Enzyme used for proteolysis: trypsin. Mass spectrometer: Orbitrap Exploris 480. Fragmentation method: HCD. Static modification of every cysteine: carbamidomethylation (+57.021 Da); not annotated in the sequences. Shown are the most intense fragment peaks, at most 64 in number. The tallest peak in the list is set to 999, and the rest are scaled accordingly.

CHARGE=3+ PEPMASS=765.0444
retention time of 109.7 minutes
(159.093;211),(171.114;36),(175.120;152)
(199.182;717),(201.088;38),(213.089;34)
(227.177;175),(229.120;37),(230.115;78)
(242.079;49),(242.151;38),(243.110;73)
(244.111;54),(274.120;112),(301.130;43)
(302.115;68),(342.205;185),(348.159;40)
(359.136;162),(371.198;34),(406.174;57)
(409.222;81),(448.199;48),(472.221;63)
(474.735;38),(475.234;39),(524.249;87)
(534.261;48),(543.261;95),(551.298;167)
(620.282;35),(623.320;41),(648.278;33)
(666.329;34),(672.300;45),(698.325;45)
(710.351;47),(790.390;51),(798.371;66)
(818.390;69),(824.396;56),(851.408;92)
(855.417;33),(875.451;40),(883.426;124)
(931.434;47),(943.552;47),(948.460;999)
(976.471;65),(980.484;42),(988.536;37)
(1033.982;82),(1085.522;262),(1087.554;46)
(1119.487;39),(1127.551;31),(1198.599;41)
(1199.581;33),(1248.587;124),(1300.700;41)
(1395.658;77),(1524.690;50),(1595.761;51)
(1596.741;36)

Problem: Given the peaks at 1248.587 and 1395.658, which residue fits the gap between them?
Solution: Observed difference: 147.071. Matching residue: phenylalanine (F). Residue mass: 147.068.

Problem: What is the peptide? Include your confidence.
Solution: LIDWGLAEFYHPGQDYNVR, probability 0.99

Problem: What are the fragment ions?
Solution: 159.093 (imm(W)), 171.114 (int GL), 175.120 (y1), 199.182 (a2), 201.088 (int AE), 227.177 (b2), 229.120 (int ID), 242.151 (int GLA), 244.111 (int WG), 274.120 (int DW-CO), 301.130 (int YH), 302.115 (int DW), 342.205 (b3), 348.159 (int AEF), 359.136 (int DWG), 371.198 (int GLAE), 448.199 (int FYH), 472.221 (int IDWG), 474.735 (y8^2), 475.234 (y8^2 M+1), 543.261 (y9^2), 551.298 (y4), 666.329 (y5), 698.325 (y11^2), 798.371 (y13^2), 851.408 (y7), 883.426 (y15^2), 931.434 (y8-NH3), 948.460 (y8), 976.471 (y16^2), 1033.982 (y17^2), 1085.522 (y9), 1248.587 (y10), 1395.658 (y11), 1524.690 (y12)

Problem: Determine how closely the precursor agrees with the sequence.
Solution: Taking 765.0394 as the calculated m/z, the error equals +6.5 ppm.

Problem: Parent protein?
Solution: Casein kinase II subunit alpha (692502, A0A8R2C7Z9), residues 201 to 219; the same sequence is also encoded elsewhere (other genes: 1).

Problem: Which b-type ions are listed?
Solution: b2 and b3.

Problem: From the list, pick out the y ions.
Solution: y1, y4, y5, y7, y8, y9, y10, y11, y12, y13, y15, y16 and y17.